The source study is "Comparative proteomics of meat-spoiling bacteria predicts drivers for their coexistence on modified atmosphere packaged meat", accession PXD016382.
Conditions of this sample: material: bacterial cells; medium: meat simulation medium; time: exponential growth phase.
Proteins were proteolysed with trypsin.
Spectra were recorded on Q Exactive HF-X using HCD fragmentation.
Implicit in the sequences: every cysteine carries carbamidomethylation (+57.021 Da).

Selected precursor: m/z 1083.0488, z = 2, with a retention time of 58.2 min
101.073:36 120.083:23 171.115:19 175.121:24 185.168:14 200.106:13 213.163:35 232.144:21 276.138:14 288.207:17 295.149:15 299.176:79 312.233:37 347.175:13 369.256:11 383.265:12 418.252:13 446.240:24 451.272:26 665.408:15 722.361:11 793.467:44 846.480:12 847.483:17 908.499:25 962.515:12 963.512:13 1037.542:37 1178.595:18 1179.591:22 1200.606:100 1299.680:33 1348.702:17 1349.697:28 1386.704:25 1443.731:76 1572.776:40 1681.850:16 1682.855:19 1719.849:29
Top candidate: VAQFFEGSVYEDGATLYLR
Posterior probability: 0.99
Also possible: -
Modifications: none | Calculated monoisotopic mass: 2164.0477 Da | Error: +16.3 ppm | Matched intensity: 68% | Bond coverage: 15 of 18 | Order not shown by the fragments: V1-A2, G13-A14, T15-L16
Peaks accounted for:
* 101.073 = imm(Q)
* 120.083 = imm(F)
* 171.115 = b2
* 175.121 = y1
* 200.106 = AQ internal
* 276.138 = QF internal
* 288.207 = y2
* 295.149 = FF internal
* 299.176 = b3
* 347.175 = AQF internal
* 451.272 = y3
* 665.408 = y5
* 722.361 = b6
* 793.467 = y7
* 908.499 = y8
* 1037.542 = y9
* 1200.606 = y10
* 1299.680 = y11
* 1386.704 = y12
* 1443.731 = y13
* 1572.776 = y14
* 1719.849 = y15